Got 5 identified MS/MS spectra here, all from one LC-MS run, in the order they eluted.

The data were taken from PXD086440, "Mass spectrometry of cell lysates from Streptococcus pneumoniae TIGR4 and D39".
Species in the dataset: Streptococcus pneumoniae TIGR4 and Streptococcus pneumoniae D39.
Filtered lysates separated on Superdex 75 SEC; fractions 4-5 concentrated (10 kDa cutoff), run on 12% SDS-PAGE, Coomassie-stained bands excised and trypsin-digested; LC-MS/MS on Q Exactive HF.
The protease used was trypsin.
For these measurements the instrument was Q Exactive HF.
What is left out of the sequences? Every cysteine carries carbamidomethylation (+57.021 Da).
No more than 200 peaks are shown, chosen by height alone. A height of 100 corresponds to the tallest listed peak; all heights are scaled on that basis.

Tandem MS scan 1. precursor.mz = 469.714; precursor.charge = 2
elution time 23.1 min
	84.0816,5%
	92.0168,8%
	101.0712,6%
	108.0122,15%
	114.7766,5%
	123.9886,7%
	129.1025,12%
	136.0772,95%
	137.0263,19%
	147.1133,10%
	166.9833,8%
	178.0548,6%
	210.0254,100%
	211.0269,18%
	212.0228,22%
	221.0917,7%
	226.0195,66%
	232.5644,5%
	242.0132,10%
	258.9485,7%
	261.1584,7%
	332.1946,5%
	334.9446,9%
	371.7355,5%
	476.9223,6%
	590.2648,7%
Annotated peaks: 147.11 (y1 +K); 261.16 (y2 +N); 332.19 (y3 +A); 221.09 (b2 +YG); 129.10 (y1-H2O); 84.08 (immonium K-NH3); 101.07 (immonium Q); 136.08 (immonium Y)
Likeliest peptide: YGQEEANK
Chance of being right: 95%

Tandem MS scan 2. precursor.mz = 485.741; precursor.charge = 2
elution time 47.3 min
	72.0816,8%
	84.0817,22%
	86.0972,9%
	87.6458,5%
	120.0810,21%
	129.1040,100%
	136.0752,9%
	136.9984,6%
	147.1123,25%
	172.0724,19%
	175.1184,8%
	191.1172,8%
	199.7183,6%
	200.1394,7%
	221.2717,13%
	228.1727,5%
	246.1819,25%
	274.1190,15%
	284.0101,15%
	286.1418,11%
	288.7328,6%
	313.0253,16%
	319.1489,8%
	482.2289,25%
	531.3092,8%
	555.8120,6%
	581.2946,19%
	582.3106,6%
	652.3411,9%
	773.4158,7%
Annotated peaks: 175.12 (y1 +R); 482.23 (y4 +YGS); 581.29 (y5 +V); 652.34 (y6 +A); 172.07 (b2 +GN); 72.08 (immonium V); 120.08 (immonium F); 136.08 (immonium Y)
Likeliest peptide: GNFAVYGSR
Chance of being right: 99%

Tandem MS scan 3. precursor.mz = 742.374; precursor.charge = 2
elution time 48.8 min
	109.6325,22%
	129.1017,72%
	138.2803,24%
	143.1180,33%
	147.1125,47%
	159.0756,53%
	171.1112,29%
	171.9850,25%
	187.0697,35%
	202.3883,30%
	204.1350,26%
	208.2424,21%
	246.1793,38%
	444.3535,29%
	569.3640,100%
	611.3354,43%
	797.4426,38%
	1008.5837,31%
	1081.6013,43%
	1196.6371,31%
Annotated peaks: 147.11 (y1 +K); 246.18 (y2 +V); 797.44 (y7); 1081.60 (y10 +GVQ); 1196.64 (y11 +D); 187.07 (b2 +DA); 129.10 (y1-H2O); 159.08 (a2)
Likeliest peptide: DATDGVQSVHVEVK
Chance of being right: 90%

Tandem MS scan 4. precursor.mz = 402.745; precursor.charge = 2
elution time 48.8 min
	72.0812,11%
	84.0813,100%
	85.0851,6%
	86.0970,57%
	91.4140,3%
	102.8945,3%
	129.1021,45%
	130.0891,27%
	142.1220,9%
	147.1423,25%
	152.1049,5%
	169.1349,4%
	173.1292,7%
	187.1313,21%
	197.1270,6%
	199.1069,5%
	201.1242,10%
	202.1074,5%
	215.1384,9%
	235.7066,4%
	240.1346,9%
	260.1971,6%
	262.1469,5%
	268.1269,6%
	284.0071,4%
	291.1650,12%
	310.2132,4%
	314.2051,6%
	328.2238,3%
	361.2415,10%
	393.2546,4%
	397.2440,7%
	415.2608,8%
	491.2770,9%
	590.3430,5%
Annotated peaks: 291.17 (y3 +GSK); 491.28 (y5 +SI); 590.34 (y6 +V); 215.14 (b2 +LT); 314.21 (b3 +V); 129.10 (y1-H2O); 197.13 (b2-H2O); 72.08 (immonium V); 84.08 (immonium K-NH3); 86.10 (immonium L/I); 85.09 (immonium K-NH3 iso1)
Likeliest peptide: LTVSIGSK
Chance of being right: 90%

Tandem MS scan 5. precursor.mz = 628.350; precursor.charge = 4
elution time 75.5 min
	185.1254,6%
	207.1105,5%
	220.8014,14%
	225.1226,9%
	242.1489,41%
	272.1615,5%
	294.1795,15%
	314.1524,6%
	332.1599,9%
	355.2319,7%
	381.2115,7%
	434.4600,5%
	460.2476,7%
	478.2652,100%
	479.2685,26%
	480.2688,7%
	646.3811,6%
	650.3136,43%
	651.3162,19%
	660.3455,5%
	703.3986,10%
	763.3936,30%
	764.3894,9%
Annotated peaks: 294.18 (y2 +FK); 381.21 (y3 +S); 478.27 (y4 +P); 650.31 (y6 +GD); 763.39 (y7 +I); 242.15 (b2 +LQ); 355.23 (b3 +L); 646.38 (b12++); 703.40 (b14++ +GG); 460.25 (y4-H2O); 225.12 (b2-NH3); 272.16 (internal TGL); 332.16 (internal PYA); 479.27 (y4 iso1); 480.27 (y4 iso2); 651.32 (y6 iso1)
Likeliest peptide: LQLAGHKPYALVGGATGLIGDPSFK
Chance of being right: 90%